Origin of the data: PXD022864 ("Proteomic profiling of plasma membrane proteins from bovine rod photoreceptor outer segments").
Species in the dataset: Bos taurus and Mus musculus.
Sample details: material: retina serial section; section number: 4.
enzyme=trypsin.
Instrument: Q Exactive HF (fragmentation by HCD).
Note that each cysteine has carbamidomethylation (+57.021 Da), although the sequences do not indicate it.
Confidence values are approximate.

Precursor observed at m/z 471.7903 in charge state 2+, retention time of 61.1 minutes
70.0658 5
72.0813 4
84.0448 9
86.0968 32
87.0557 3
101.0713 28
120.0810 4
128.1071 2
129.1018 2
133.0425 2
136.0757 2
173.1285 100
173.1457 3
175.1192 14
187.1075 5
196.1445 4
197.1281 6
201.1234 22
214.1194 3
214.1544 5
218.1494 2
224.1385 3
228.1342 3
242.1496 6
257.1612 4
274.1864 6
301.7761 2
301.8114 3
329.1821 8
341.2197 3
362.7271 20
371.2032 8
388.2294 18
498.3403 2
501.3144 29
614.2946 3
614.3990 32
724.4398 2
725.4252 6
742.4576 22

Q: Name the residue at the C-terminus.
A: Arginine, R.

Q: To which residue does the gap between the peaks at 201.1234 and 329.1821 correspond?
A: Gap of 128.0587 observed, consistent with residue mass 128.0586 for glutamine (Q).

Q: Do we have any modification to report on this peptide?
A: Modifications to report: none.

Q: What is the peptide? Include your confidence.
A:
#1 SLQLINVR	high

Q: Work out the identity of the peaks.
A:
y1 +R	175.1192
y2 +V	274.1864
y3 +N	388.2294
y4 +I	501.3144
y5 +L	614.3990
y6 +Q	742.4576
b2 +SL	201.1234
b3 +Q	329.1821
y2-NH3	257.1612
y3-NH3	371.2032
y6-NH3	725.4252
a2	173.1285
NV internal	214.1194
LQ-CO internal	214.1544
IN internal	228.1342
LQ internal	242.1496
LIN internal	341.2197
immonium V	72.0813
immonium Q-NH3	84.0448
immonium L/I	86.0968
immonium N	87.0557
immonium Q	101.0713

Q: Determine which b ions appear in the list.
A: b2 and b3.

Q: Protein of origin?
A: Interphotoreceptor matrix proteoglycan 2 (Impg2, Q80XH2, Mus musculus), residues 375 to 382 (shared; other genes: 1).

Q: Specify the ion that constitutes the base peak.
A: Peak m/z 173.1285 -> a2: the first 2 residues (SL), charge 1+, minus CO.